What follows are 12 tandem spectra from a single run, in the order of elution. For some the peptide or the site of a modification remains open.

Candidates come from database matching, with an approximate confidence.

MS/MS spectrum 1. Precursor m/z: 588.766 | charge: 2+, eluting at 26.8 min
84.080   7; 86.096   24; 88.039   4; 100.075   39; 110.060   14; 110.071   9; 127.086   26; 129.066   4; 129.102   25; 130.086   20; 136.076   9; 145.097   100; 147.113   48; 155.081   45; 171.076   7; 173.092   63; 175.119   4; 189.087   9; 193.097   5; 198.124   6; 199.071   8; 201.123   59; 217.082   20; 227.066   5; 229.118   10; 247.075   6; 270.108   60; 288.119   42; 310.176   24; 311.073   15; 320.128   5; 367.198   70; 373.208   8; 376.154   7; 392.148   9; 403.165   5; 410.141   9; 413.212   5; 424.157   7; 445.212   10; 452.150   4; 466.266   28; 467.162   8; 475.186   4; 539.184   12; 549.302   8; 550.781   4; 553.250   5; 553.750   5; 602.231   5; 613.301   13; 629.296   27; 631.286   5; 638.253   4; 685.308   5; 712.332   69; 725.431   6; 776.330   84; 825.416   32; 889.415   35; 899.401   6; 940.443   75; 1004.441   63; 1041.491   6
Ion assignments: y1+ +K = 147.113, y2+ +Y = 310.176, y3+ +G = 367.198, y4+ +V = 466.266, y5+ +M[Dioxidation] = 629.296, y6+ +M[Oxidation] = 776.330, y7+ +I = 889.415, y7++ = 445.212, y8+ +D = 1004.441, y9++ +T = 553.250, b2+ +AT = 173.092, b3+ +D = 288.119, y1-H2O+ = 129.102, y1-NH3+ = 130.086, y6-CH4SO+ = 712.332, y7-CH4SO+ = 825.416, y7-CH4SO++ = 413.212, y8-CH4SO+ = 940.443, y9-CH4SO+ = 1041.491, b2-H2O+ = 155.081, b3-H2O+ = 270.108, a2+ = 145.097, int TD-CO = 189.087, int TD-H2O = 199.071, int DI-CO = 201.123, int TD = 217.082, int DI = 229.118, int M[Oxidation]M[Dioxidation] = 311.073, int M[Dioxidation]VG = 320.128, int DIM[Oxidation] = 376.154, int M[Oxidation]M[Dioxidation]V = 410.141, int IM[Oxidation]M[Dioxidation] = 424.157, int M[Oxidation]M[Dioxidation]VG = 467.162, int DIM[Oxidation]M[Dioxidation] = 539.184, immonium K-NH3 = 84.080, immonium L/I = 86.096, immonium D = 88.039, immonium Y = 136.076, y9++ isotope = 553.750
Possible sequences:
- ATDIM[Oxidation]M[Dioxidation]VGYK: strong
Modified residues: oxidation on M5 and dioxidation on M6
Bond coverage: 9 of 9

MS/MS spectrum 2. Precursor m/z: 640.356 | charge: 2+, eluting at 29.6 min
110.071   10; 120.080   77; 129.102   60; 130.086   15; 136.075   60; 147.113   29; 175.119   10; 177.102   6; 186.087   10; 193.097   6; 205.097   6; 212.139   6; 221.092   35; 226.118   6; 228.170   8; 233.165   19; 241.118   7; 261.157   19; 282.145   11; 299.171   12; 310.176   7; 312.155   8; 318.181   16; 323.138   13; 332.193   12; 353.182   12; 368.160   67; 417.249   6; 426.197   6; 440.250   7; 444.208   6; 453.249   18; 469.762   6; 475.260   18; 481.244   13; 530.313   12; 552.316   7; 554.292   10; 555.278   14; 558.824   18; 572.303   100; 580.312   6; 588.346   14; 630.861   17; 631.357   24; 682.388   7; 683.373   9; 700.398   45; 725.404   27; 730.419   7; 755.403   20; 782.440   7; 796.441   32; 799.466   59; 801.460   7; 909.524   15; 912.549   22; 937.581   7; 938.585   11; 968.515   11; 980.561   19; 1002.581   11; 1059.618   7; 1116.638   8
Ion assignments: y1+ +K = 147.113, y2+ +N = 261.157, y3+ +A = 332.193, y5+ +PE[Methyl] = 572.303, y6+ +K = 700.398, y7+ +V = 799.466, y8+ +I = 912.549, y9+ +F = 1059.618, y9++ = 530.313, y10+ +G = 1116.638, y10++ = 558.824, b2+ +YG = 221.092, b3+ +F = 368.160, b4+ +I = 481.244, b5+ +V = 580.312, y1-H2O+ = 129.102, y1-NH3+ = 130.086, y5-H2O+ = 554.292, y5-NH3+ = 555.278, y6-H2O+ = 682.388, y6-NH3+ = 683.373, y7-NH3+ = 782.440, a2+ = 193.097, a4+ = 453.249, a5+ = 552.316, int GF-CO = 177.102, int AN = 186.087, int GF = 205.097, int VK = 228.170, int PE[Methyl] = 241.118, int PE[Methyl]A = 312.155, int GFI = 318.181, int GFIV = 417.249, int PE[Methyl]AN = 426.197, int KPE[Methyl]A = 440.250, immonium F = 120.080, immonium Y = 136.075
Possible sequences:
- YGFIVKPE[Methyl]ANK: strong
Modified residues: methylation on E8
Bond coverage: 9 of 10

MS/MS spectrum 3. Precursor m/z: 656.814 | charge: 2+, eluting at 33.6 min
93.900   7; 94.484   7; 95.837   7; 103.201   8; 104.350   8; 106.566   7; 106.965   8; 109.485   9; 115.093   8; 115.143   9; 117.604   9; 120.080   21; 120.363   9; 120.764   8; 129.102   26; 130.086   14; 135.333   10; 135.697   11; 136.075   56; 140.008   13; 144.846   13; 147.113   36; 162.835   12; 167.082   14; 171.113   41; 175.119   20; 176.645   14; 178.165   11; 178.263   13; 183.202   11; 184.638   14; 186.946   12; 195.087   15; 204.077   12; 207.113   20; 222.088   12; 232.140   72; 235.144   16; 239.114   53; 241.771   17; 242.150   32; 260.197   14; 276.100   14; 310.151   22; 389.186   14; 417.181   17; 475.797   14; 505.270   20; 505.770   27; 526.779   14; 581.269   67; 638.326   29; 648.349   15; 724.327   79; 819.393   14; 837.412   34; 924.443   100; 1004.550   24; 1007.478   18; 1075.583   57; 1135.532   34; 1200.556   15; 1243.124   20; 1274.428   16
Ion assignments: y1+ +R = 175.119, y2+ +G = 232.140, y5+ +AYD = 581.269, y6+ +E[Methyl] = 724.327, y7+ +L = 837.412, y8+ +S = 924.443, b2+ +IG = 171.113, b3+ +A = 242.150, b4+ +M[Oxidation] = 389.186, y7-H2O+ = 819.393, y9-CH4SO+ = 1007.478, y11-CH4SO+ = 1135.532, int GAM[Oxidation] = 276.100, immonium Y = 136.075
Possible sequences:
- IGAM[Oxidation]SLE[Methyl]AYDGR: strong
Modified residues: oxidation on M4 and methylation on E7
Bond coverage: 8 of 11

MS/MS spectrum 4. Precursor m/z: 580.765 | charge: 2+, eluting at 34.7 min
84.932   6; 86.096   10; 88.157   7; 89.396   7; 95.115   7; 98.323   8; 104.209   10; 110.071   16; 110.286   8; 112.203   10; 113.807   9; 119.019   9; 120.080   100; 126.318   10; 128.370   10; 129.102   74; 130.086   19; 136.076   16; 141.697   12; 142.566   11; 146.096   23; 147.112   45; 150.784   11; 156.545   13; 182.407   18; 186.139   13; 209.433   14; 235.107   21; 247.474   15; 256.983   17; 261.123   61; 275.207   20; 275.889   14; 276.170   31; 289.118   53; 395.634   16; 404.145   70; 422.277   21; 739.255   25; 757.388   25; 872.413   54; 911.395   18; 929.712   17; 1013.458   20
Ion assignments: y1+ +K = 147.112, y2+ +K = 275.207, y3+ +F = 422.277, y6+ +YGD = 757.388, y7+ +D = 872.413, b2+ +[Delta:H(2)C(2)]-FD = 289.118, b3+ +D = 404.145, b6+ +YGD = 739.255, y1-H2O+ = 129.102, y1-NH3+ = 130.086, a1+ = 146.096, a2+ = 261.123, int FK = 276.170, immonium F = 120.080, immonium Y = 136.076
Possible sequences:
- [Delta:H(2)C(2)]-FDDYGDFKK: moderate

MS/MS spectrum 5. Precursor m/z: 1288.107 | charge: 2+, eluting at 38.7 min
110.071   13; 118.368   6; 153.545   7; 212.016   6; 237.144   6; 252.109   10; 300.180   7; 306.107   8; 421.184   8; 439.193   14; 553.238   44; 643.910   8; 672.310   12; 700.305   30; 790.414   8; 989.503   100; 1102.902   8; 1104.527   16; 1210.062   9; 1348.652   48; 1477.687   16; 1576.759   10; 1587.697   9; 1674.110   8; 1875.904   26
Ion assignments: y8+ = 790.414, y11+ +GAA = 989.503, y12+ +N[Deamidated] = 1104.527, y14+ +PF = 1348.652, y15+ +E = 1477.687, y16+ +V = 1576.759, y19+ +PTT = 1875.904, b4+ = 439.193, b5+ +N = 553.238, b6+ +F = 700.305, b4-H2O+ = 421.184, a6+ = 672.310, int HN = 252.109, immonium H = 110.071
Possible sequences:
- AETHNFPTTVEPFN[Deamidated]GAATGTGGEIR: strong
Modified residues: deamidation on N14
Bond coverage: 9 of 24

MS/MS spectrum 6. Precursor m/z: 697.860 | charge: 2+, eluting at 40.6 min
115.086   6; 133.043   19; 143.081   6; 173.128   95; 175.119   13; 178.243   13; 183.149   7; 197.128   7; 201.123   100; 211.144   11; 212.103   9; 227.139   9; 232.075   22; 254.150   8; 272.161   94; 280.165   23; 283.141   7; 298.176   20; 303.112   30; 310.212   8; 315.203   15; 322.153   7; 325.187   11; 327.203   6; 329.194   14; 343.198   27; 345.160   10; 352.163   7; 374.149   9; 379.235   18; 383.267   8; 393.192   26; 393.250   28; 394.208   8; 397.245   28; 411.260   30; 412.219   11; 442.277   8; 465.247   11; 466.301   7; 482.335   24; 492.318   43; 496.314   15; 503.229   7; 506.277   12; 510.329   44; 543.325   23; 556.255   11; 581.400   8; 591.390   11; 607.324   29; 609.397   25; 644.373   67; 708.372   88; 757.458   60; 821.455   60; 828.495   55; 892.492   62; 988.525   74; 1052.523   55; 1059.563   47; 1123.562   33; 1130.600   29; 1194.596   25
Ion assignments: y1+ +R = 175.119, y2+ +M[Oxidation] = 322.153, y3+ +A = 393.192, y4+ +I = 506.277, y5+ +T = 607.324, y6+ +T = 708.372, y7+ +L = 821.455, y8+ +A = 892.492, y9+ +C[Carbamidomethyl] = 1052.523, y10+ +A = 1123.562, y11+ +A = 1194.596, b2+ +SL = 201.123, b3+ +A = 272.161, b4+ +A = 343.198, b5+ +C[Carbamidomethyl] = 503.229, y3-CH4SO+ = 329.194, y4-CH4SO+ = 442.277, y5-CH4SO+ = 543.325, y6-CH4SO+ = 644.373, y7-CH4SO+ = 757.458, y8-CH4SO+ = 828.495, y9-CH4SO+ = 988.525, y10-CH4SO+ = 1059.563, y11-CH4SO+ = 1130.600, b3-H2O+ = 254.150, b4-H2O+ = 325.187, b6-H2O+ = 556.255, a2+ = 173.128, a4+ = 315.203, int AA-CO = 115.086, int AA = 143.081, int AC[Carbamidomethyl] = 232.075, int AAC[Carbamidomethyl] = 303.112, int C[Carbamidomethyl]AL = 345.160, int AAC[Carbamidomethyl]A = 374.149, immonium C(cam) = 133.043
Possible sequences:
- SLAAC[Carbamidomethyl]ALTTIAM[Oxidation]R: very strong
Modified residues: carbamidomethylation on C5 and oxidation on M12
Bond coverage: 11 of 12
Specificity: one end was not made by the enzyme

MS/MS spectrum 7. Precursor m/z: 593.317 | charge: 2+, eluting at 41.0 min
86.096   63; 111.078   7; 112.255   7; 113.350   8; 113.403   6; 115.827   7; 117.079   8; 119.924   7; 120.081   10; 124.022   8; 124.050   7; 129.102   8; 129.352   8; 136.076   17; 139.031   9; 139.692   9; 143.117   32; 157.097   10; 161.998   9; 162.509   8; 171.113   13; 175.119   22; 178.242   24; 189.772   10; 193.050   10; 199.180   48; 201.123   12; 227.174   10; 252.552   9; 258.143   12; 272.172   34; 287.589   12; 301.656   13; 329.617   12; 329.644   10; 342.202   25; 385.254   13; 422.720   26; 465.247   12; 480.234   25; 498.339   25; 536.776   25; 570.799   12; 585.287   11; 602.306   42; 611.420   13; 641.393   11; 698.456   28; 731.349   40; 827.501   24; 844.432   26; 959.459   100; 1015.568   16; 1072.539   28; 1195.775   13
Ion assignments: y1+ +R = 175.119, y3+ +E[Methyl]F = 465.247, y4+ +H = 602.306, y4++ = 301.656, y5+ +E = 731.349, y6+ +L = 844.432, y6++ = 422.720, y7+ +D = 959.459, y7++ = 480.234, y8+ +L = 1072.539, y8++ = 536.776, b2+ +IL = 227.174, b3+ +D = 342.202, a2+ = 199.180, immonium L/I = 86.096, immonium F = 120.081
Possible sequences:
- ILDLEHE[Methyl]FR: strong
Modified residues: methylation on E7
Bond coverage: 7 of 8

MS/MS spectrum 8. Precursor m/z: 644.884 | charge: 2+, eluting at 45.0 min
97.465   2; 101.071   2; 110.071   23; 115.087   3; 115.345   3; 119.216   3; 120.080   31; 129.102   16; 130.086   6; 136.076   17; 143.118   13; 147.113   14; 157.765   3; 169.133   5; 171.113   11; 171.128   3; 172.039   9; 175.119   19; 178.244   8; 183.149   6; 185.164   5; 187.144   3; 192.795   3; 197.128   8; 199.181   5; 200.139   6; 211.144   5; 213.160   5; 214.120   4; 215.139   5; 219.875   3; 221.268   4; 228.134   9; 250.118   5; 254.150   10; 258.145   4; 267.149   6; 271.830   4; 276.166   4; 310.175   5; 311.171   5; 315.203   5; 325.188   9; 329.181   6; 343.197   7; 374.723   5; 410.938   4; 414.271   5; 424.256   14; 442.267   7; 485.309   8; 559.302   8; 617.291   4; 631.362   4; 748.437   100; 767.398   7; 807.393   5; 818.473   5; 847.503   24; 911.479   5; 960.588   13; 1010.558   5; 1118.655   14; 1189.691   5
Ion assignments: y1+ +R = 175.119, y6+ = 748.437, y6++ = 374.723, y7+ +V = 847.503, y7++ = 424.256, y8+ +L = 960.588, y10+ +GT = 1118.655, y11+ +A = 1189.691, b2+ +VA = 171.113, b3+ +G = 228.134, b4+ +T = 329.181, b5+ +L = 442.267, b4-H2O+ = 311.171, a2+ = 143.118, a3+ = 200.139, a5+ = 414.271, int LV-CO = 185.164, int TL-CO = 187.144, int TL-H2O = 197.128, int LV = 213.160, int TL = 215.139, int AGTL = 343.197, immonium F = 120.080
Possible sequences:
- VAGTLVP[Oxidation]LFSLR: moderate

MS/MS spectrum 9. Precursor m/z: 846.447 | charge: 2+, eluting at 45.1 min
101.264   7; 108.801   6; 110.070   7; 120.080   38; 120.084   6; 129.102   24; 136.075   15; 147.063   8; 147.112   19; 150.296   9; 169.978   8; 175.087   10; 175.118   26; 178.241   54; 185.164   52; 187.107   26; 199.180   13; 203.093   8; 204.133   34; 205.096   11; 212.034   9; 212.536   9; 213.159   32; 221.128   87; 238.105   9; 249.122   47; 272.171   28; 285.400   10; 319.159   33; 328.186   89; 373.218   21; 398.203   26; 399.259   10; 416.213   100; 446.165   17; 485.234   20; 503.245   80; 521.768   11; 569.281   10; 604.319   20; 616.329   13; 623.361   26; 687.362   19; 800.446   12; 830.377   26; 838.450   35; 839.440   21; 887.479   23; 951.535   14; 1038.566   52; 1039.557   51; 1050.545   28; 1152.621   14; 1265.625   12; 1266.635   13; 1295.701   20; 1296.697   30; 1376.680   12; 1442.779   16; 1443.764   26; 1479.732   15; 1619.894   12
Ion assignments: y1+ +K = 147.112, y2+ +G = 204.133, y3+ +N[Deamidated] = 319.159, y4+ +P = 416.213, y5+ +S = 503.245, y6+ +I = 616.329, y7+ +A = 687.362, y8+ +L = 800.446, y9+ +S = 887.479, y10+ +Y = 1050.545, y12+ +NT = 1265.625, y14+ +DV = 1479.732, b2+ +VL = 213.159, b3+ +D = 328.186, y1-H2O+ = 129.102, y2-NH3+ = 187.107, y4-H2O+ = 398.203, y5-H2O+ = 485.234, a2+ = 185.164, immonium Y = 136.075, y12+ isotope = 1266.635
Possible sequences:
- VLDVNTYSLAISPN[Deamidated]GK: very strong
Modified residues: deamidation on N14
Bond coverage: 13 of 15

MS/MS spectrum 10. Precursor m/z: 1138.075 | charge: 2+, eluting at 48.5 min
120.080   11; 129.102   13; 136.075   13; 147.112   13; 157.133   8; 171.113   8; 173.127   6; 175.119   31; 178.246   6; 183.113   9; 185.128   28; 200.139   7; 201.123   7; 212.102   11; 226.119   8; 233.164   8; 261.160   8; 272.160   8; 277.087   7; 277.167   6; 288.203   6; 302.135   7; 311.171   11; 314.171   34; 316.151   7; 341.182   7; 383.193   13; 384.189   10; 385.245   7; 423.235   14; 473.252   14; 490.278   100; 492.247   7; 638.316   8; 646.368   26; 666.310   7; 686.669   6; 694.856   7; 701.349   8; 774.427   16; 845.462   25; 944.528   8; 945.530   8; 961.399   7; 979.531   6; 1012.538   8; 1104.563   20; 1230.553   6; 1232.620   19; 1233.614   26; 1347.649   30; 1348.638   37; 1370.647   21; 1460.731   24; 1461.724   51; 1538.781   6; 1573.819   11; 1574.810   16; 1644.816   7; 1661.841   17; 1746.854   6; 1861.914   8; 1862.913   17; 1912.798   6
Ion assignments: y1+ +R = 175.119, y4+ +PFA = 490.278, y6+ +GV = 646.368, y7+ +Q = 774.427, y8+ +A = 845.462, y9+ +V = 944.528, y10+ +C[Carbamidomethyl] = 1104.563, y11+ +Q[Deamidated] = 1233.614, y12+ +D = 1348.638, y13+ +I = 1461.724, y14+ +I = 1574.810, y15+ +S = 1661.841, y17+ +SN = 1862.913, b2+ +LA = 185.128, b3+ +E = 314.171, b7+ = 701.349, y4-NH3+ = 473.252, y12-NH3++ = 666.310, y15-NH3+ = 1644.816, a2+ = 157.133, int VA = 171.113, int SI-CO = 173.127, int SI-H2O = 183.113, int SI = 201.123, int EVS = 316.151, immonium F = 120.080, y9+ isotope = 945.530
Possible sequences:
- LAEVSNSIIDQ[Deamidated]C[Carbamidomethyl]VAQGVPFAR: strong
Modified residues: deamidation on Q11 and carbamidomethylation on C12
Bond coverage: 15 of 20

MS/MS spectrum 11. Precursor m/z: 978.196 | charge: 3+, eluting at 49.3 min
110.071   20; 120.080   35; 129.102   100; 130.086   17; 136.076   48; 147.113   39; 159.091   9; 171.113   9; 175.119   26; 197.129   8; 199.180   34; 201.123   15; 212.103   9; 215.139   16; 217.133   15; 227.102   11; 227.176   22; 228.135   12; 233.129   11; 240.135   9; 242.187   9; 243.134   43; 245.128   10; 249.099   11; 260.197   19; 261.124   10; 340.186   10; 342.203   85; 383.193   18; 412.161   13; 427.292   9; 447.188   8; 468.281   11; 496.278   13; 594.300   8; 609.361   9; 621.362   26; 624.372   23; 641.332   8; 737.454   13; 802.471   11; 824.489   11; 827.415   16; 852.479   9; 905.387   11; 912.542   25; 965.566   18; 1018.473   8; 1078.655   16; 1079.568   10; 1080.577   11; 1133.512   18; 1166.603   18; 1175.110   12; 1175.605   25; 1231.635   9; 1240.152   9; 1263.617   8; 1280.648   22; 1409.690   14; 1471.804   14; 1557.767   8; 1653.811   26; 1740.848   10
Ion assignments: y1+ +K = 147.113, y2+ +I = 260.197, y7+ = 802.471, y10+ +GGY = 1079.568, y11+ +S = 1166.603, y12+ +N = 1280.648, y13+ +E = 1409.690, y15+ +PF = 1653.811, y15++ = 827.415, y16+ +S = 1740.848, y22++ = 1175.110, b2+ +II = 227.176, b3+ +D = 342.203, b8+ = 852.479, b9+ +L = 965.566, b10+ +L = 1078.655, y1-H2O+ = 129.102, y1-NH3+ = 130.086, y2-H2O+ = 242.187, y12-NH3+ = 1263.617, a2+ = 199.180, a8+ = 824.489, int GL = 171.113, int LS = 201.123, int EI-CO = 215.139, int PF-CO = 217.133, int EI = 243.134, int PF = 245.128, int PDGL = 383.193, int LLLS = 427.292, int PDGLL = 496.278, int PDGLLL = 609.361, immonium F = 120.080, immonium Y = 136.076, y10+ isotope = 1080.577, y22++ isotope = 1175.605
Possible sequences:
- IIDIKPDGLLLSPFENSGGYGKLDEIK selected as M+1: very strong
Modified residues: none
Bond coverage: 15 of 26

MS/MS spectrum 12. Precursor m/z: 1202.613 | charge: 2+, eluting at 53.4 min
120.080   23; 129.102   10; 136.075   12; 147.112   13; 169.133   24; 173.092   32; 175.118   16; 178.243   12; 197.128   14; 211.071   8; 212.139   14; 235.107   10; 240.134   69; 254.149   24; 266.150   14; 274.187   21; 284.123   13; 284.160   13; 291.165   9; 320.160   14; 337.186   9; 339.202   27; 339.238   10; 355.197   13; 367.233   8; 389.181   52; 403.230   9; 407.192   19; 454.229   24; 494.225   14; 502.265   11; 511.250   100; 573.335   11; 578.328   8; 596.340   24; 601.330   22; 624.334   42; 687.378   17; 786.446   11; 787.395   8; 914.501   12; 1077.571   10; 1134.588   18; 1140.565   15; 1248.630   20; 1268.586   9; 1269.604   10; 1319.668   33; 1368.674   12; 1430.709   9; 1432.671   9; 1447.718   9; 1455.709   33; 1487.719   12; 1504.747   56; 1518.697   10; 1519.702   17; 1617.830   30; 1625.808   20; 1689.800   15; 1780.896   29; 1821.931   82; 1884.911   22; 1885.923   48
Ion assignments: y1+ +R = 175.118, y2+ +V = 274.187, y3+ +E = 403.230, y5+ +GL = 573.335, y6+ +N = 687.378, y7+ +V = 786.446, y8+ +Q = 914.501, y9+ +Y = 1077.571, y10+ +G = 1134.588, y11+ +N = 1248.630, y12+ +A = 1319.668, y13+ +Q = 1447.718, y14+ +G = 1504.747, y15+ +L = 1617.830, y16+ +Y = 1780.896, b2+ +[Delta:H(2)C(2)]-VN = 240.134, b3+ +V = 339.202, b4+ +D = 454.229, b5+ +G = 511.250, b6+ +I = 624.334, b7+ +Y = 787.395, y13-NH3+ = 1430.709, y14-NH3+ = 1487.719, b5-NH3+ = 494.225, a2+ = 212.139, a6+ = 596.340, immonium Y = 136.075
Possible sequences:
- [Delta:H(2)C(2)]-VNVDGIYLGQANGYQVNGLEVR: strong
Modified residues: an acetaldehyde adduct on the N-terminus
Bond coverage: 19 of 21

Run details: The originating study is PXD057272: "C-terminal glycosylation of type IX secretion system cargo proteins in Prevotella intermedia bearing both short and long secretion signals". This sample is of Prevotella intermedia ATCC 25611 = DSM 20706 origin. The sample: strain: ATCC 25611; medium: brain-heart infusion and tryptic soy broth with hemin, vitamin K and cysteine; time: 24 h growth. The peptides result from digestion with trypsin. The instrument used was Orbitrap Fusion Lumos.